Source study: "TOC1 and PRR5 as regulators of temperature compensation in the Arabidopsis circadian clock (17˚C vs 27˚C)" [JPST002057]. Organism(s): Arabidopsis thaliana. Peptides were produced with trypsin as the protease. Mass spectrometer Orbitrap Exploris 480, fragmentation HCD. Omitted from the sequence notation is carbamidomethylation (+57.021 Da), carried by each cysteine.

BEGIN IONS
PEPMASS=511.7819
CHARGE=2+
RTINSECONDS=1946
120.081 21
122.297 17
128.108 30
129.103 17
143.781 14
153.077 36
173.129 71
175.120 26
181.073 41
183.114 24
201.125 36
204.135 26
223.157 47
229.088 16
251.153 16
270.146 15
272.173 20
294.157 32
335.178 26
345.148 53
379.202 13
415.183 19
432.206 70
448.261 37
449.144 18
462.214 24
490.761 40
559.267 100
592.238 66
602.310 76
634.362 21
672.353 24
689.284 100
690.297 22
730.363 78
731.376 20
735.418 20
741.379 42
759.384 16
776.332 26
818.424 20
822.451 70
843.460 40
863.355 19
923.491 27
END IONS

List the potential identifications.
* VTSTSVLMGK, confident, 99%

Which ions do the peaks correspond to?
204.135 y2; 335.178 y3; 448.261 y4; 634.362 y6; 735.418 y7; 822.451 y8; 923.491 y9; 201.125 b2; 129.103 y1-H2O; 183.114 b2-H2O; 270.146 b3-H2O; 173.129 a2

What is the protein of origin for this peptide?
Casein kinase II subunit beta-2 (CKB2, P40229), residues 42 to 51 (shared; other genes: 1).

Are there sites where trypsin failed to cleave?
It has none.

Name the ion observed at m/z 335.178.
The m/z 335.178 peak is y3, meaning the last 3 residues (MGK), charge 1+.

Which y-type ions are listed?
y2, y3, y4, y6, y7, y8 and y9.